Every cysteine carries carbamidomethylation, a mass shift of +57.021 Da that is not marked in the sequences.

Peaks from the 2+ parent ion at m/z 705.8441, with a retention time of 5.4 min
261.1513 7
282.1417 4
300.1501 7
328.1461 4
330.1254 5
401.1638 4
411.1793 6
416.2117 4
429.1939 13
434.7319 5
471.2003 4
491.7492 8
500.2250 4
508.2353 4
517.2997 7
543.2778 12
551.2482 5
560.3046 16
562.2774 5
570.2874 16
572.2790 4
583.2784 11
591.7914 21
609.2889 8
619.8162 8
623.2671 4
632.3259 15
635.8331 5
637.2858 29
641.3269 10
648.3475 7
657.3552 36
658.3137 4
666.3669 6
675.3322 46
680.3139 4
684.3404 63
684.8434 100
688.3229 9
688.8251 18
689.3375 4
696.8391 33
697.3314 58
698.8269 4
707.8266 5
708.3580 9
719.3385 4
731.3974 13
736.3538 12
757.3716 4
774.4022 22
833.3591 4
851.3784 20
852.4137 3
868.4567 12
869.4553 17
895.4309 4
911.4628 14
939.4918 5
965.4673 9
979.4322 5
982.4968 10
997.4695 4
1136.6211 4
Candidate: EVAEAHVDQK[Carbamyl]NK
How sure: fairly high
PTMs: carbamylation on K10; Monoisotopic mass: 1409.6899 Da; Precursor mass error: -11.5 ppm; Explained intensity: 51%; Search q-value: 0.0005; Stretches of unproven order: N11-K12
Peak labels: 261.1513 = y2, 560.3046 = y4, 675.3322 = y5, 774.4022 = y6, 911.4628 = y7, 982.4968 = y8, 491.7492 = y8++, 591.7914 = y10++, 641.3269 = y11++, 300.1501 = b3, 429.1939 = b4, 500.2250 = b5, 637.2858 = b6, 736.3538 = b7, 851.3784 = b8, 979.4322 = b9, 543.2778 = y4-NH3, 658.3137 = y5-NH3, 757.3716 = y6-NH3, 965.4673 = y8-NH3, 583.2784 = y10-NH3++, 632.3259 = y11-H2O++, 282.1417 = b3-H2O, 411.1793 = b4-H2O, 833.3591 = b8-H2O, 609.2889 = a6, 708.3580 = a7, 696.8391 = p-H2O++, 697.3314 = p-NH3++

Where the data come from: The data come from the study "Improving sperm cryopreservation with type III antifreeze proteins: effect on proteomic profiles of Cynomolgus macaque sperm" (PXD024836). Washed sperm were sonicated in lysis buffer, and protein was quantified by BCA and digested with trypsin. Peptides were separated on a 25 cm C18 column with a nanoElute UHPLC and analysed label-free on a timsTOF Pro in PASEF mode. Experimental condition: organism: Macaca fascicularis; material: sperm. Digestion enzyme: trypsin. The instrument used was timsTOF Pro.